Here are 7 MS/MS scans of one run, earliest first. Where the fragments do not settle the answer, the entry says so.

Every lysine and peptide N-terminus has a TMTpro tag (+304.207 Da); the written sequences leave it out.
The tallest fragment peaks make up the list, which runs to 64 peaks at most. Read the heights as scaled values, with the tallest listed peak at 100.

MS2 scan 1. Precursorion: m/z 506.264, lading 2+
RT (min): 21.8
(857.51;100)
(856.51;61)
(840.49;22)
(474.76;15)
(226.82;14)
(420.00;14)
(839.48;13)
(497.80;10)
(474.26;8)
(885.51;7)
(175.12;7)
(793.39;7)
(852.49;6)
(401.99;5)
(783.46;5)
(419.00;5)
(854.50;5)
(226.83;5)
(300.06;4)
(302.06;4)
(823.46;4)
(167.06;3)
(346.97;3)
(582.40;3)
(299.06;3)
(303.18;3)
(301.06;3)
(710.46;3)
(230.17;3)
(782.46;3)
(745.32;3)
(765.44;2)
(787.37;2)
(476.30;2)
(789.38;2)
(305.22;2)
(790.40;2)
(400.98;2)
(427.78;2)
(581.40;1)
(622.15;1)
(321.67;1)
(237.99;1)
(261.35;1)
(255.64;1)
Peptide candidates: no reliable match

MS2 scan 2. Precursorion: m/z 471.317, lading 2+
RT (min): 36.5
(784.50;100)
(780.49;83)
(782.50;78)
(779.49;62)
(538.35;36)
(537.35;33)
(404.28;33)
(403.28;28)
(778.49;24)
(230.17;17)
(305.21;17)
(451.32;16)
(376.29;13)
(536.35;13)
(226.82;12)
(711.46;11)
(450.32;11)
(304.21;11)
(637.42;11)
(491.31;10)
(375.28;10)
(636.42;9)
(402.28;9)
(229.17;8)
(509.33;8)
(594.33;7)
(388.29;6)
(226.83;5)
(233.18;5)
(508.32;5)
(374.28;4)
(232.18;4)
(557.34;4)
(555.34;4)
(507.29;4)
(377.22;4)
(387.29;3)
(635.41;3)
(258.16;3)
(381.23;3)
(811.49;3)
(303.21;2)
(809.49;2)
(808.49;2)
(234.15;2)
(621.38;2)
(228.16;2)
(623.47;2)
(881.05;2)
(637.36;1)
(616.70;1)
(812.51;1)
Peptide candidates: no peptide assigned

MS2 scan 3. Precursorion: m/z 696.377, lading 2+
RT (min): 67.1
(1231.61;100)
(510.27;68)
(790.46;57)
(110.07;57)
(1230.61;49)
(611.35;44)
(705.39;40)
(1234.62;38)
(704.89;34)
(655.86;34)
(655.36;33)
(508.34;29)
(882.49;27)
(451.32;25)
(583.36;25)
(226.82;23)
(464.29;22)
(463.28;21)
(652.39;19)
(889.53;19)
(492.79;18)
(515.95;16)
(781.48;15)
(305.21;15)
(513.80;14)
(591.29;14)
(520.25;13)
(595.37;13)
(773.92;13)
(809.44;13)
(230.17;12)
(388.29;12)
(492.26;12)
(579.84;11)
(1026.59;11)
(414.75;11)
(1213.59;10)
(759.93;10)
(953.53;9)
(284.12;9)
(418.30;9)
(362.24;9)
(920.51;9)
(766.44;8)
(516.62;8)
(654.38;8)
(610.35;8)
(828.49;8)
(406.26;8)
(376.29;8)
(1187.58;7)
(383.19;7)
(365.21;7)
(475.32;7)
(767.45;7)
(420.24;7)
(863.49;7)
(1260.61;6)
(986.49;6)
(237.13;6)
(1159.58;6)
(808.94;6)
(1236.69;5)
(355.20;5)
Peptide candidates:
#1 TTFLDAYTR | likely
Annotation: 510.27 y4, 986.49 y8, 406.26 b1, 654.38 b3, 767.45 b4, 882.49 b5, 953.53 b6, 492.26 y4-H2O, 305.21 cleaved tag

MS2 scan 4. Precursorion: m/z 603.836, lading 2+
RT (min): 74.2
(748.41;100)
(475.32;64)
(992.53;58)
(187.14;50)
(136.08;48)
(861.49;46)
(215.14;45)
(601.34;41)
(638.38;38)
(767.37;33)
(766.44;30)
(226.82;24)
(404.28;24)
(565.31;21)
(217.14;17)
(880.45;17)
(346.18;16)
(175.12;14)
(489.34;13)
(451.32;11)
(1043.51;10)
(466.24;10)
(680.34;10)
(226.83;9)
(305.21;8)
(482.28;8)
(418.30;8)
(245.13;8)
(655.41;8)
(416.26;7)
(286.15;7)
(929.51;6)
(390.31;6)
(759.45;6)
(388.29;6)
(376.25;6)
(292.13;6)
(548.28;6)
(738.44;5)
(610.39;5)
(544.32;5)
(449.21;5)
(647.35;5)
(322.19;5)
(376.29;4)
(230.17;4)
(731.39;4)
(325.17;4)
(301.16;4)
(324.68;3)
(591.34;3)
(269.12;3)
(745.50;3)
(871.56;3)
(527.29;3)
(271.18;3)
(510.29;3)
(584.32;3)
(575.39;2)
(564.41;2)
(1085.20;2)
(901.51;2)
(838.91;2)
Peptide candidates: no reliable match
Part of the spectrum fits: VAYQYLSDVYQR, charge 3, m/z 603.66; its peaks: 175.12 y1, 466.24 y3, 475.32 b2, 565.31 y4, 638.38 b3, 680.34 y5, 766.44 b4, 767.37 y6, 880.45 y7, 929.51 b5, 1043.51 y8

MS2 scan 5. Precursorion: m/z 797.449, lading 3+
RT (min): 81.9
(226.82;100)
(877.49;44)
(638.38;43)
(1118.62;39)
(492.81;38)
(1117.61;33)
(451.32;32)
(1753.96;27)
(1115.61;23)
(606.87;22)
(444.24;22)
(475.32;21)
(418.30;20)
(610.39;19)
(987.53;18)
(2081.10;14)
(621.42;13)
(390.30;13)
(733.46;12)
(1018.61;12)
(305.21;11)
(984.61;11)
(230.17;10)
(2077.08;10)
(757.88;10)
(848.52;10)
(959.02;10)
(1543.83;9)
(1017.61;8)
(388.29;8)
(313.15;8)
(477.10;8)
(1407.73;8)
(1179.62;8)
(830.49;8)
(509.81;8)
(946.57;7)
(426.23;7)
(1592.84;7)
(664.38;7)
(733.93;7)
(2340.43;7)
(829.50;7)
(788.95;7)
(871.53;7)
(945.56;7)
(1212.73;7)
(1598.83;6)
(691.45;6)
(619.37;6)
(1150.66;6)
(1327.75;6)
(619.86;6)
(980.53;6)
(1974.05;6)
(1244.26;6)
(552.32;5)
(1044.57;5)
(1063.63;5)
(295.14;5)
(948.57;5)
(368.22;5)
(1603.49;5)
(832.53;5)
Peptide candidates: not identified

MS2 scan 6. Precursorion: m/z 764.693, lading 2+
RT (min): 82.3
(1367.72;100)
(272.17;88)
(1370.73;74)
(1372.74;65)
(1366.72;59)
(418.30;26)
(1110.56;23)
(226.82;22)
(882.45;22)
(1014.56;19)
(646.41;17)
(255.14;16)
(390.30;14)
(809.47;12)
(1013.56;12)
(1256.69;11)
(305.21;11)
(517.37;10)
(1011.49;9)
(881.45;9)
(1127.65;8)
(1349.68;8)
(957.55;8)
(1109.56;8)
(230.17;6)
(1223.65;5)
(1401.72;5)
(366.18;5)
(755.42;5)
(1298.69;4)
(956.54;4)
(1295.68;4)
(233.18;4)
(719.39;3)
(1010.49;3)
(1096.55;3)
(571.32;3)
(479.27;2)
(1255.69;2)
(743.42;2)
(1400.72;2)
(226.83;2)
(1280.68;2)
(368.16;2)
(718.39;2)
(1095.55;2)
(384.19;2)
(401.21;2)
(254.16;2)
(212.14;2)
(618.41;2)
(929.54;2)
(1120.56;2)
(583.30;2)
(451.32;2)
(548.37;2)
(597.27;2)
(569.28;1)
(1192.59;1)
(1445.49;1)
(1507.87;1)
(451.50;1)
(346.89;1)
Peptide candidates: no reliable match
Part of the spectrum fits: IVEYFGIEPR, charge 2, m/z 763.93; its peaks: 272.17 y2, 401.21 y3, 517.37 b2, 571.32 y5, 646.41 b3, 718.39 y6, 809.47 b4, 881.45 y7, 956.54 b5, 1010.49 y8, 1013.56 b6, 1109.56 y9, 1255.69 b8

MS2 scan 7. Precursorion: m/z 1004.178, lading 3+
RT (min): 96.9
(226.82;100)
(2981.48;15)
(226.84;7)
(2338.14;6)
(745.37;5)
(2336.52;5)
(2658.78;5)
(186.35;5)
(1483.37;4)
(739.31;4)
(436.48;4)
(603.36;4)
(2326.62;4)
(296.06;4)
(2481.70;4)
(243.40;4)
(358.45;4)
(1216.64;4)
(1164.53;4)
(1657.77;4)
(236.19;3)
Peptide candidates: no reliable match

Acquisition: In terms of species, the sample is from Bdellovibrio bacteriovorus HD100. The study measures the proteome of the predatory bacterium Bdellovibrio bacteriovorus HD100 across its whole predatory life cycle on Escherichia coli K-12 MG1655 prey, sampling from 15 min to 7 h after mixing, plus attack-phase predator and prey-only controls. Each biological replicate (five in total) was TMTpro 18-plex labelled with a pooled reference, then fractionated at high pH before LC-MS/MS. The digest was prepared with trypsin. The peptides were measured on Orbitrap Fusion Lumos.